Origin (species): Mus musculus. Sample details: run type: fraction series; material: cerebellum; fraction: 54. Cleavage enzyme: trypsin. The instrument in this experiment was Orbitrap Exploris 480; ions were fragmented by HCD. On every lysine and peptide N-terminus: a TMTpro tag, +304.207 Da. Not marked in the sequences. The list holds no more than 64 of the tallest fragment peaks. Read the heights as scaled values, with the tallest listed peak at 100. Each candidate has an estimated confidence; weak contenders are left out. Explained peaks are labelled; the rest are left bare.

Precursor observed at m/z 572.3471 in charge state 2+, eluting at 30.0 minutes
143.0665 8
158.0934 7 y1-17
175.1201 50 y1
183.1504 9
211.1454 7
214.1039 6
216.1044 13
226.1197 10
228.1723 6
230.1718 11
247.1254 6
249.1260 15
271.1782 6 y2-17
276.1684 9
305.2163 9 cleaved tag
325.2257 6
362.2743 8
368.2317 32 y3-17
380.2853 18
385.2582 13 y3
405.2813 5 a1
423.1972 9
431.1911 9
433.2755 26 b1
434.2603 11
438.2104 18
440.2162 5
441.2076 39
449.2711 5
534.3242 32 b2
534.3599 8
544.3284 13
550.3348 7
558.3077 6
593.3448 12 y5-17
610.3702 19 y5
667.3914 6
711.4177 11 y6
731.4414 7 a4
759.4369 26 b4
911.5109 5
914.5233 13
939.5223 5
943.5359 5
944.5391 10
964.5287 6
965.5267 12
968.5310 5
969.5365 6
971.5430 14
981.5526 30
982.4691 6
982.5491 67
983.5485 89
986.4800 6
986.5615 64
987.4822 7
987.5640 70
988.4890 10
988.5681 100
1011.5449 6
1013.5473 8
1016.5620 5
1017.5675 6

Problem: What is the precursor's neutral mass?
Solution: Applying (m/z − 1.00728) × 2 yields 1142.680 Da.

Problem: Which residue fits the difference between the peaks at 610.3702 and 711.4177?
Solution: They sit 101.0475 apart, and that matches threonine (T) (residue mass 101.0477).

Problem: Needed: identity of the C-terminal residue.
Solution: R = arginine.

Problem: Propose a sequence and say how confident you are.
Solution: QTPQPLR (fairly confident, 95%)

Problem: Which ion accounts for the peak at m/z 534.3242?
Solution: m/z 534.3242: b2, the first 2 residues (QT), charge 1+.